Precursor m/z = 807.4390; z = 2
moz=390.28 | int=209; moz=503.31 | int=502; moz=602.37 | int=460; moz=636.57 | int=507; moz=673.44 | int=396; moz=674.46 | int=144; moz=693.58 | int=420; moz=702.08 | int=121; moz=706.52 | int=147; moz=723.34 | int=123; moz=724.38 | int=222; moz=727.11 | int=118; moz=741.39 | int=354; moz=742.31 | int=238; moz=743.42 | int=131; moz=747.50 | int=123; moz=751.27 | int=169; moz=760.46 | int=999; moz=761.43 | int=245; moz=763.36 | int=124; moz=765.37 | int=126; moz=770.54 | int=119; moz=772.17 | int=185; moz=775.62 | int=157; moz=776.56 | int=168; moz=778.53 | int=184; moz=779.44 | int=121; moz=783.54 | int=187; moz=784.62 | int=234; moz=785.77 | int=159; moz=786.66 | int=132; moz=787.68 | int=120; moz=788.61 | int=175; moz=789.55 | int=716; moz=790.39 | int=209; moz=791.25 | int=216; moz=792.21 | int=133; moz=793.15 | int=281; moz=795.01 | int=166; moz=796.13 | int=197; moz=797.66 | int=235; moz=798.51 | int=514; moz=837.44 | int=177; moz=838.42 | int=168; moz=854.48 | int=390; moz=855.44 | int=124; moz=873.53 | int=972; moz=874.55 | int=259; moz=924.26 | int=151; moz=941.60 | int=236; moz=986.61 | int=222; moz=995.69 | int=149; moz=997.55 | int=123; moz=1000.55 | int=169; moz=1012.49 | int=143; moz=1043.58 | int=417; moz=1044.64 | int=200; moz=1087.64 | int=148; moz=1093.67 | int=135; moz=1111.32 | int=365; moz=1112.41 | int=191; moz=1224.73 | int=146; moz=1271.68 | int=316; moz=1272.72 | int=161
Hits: {"LDNPMGLLSAVLQSR": "very high"}
Calculated mass: 1612.8607 Da; Error: +1.7 ppm; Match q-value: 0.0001; Neutral mass: 1612.863 Da
Annotated peaks: 390.28 [y3] | 503.31 [y4] | 602.37 [y5] | 673.44 [y6] | 760.46 [y7] | 873.53 [y8] | 986.61 [y9] | 1043.58 [y10] | 1271.68 [y12] | 636.57 [y12^2+] | 693.58 [y13^2+] | 741.39 [b7] | 854.48 [b8] | 941.60 [b9] | 1012.49 [b10] | 1224.73 [b12] | 723.34 [b7-H2O] | 724.38 [b7-NH3] | 837.44 [b8-NH3] | 1093.67 [b11-H2O] | 798.51 [precursor-H2O^2+] | 674.46 [y6 iso1] | 761.43 [y7 iso1] | 855.44 [b8 iso1] | 874.55 [y8 iso1] | 1044.64 [y10 iso1] | 1272.72 [y12 iso1]

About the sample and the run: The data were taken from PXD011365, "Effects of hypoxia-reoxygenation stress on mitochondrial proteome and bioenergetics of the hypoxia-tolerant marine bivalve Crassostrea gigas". Species of origin: Magallana gigas. Experimental condition: material: gill mitochondria; extract: phosphoprotein-enriched mitochondrial proteins. Proteins were subjected to digestion with trypsin. Method used for fragmentation: CID. MS2 resolution: low (0.5 m/z tolerance).